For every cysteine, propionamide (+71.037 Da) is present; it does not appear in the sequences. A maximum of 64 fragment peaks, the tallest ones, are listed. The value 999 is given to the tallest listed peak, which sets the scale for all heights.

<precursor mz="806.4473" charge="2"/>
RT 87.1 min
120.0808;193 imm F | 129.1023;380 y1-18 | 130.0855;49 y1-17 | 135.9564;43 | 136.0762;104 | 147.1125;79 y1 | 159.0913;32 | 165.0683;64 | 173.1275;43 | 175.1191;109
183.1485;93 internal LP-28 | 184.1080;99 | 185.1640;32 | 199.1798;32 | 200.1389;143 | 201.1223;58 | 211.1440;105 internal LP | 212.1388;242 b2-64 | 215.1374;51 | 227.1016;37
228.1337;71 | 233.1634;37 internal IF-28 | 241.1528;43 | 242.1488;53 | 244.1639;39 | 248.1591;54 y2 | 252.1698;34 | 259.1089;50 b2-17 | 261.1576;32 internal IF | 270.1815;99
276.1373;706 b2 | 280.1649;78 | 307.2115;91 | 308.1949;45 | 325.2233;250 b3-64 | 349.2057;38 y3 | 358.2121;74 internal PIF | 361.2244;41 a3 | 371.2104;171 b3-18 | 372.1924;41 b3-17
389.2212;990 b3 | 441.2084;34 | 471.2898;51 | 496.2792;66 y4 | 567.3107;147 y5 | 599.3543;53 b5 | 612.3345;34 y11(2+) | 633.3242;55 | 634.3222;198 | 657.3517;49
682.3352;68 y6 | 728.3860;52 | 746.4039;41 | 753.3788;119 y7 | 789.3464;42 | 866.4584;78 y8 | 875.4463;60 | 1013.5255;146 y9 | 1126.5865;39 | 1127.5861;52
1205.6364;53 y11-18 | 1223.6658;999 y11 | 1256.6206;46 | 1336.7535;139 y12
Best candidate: M[+15.9949]KLPIFIADAFTTK
Certainty: almost certain
Modifications: oxidation on M1
Molecular formula: C76H122N16O20S
Error: +3.6 ppm
Cleavages seen: 11 of 13
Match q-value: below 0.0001

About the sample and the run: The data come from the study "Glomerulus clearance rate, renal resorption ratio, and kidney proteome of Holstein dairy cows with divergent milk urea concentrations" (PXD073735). Species sampled: Bos taurus. The sample: strain: German Holstein; material: kidney cortex and medulla; medium: total mixed ration, 15% crude protein. The digest was prepared with trypsin. Instrument of acquisition: Q Exactive HF.